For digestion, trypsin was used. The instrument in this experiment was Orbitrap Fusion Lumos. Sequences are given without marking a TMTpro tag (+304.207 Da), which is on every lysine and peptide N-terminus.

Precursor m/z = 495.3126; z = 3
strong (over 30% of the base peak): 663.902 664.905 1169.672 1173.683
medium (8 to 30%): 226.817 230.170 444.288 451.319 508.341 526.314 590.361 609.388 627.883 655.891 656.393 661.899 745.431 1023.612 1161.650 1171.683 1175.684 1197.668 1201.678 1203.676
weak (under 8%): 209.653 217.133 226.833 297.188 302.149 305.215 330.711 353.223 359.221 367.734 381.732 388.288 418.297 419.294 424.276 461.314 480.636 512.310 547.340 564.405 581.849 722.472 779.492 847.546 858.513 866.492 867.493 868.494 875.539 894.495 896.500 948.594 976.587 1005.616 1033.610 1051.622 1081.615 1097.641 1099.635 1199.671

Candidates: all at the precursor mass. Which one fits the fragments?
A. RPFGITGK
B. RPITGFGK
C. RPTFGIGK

Result: A, RPFGITGK.

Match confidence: 99%
Peak identities:
- tag ion, 305.215
- b3^2, 353.223
- b4^2, 381.732
- y1, 451.319
- b1, 461.314
- y2, 508.341
- y7^2, 512.310
- y3, 609.388
- y4, 722.472
- b4-17, 745.431
- y5, 779.492
- a5, 847.546
- b5-17, 858.513
- b5, 875.539
- a6, 948.594
- b6, 976.587
- a7, 1005.616
- y7, 1023.612
- b7, 1033.610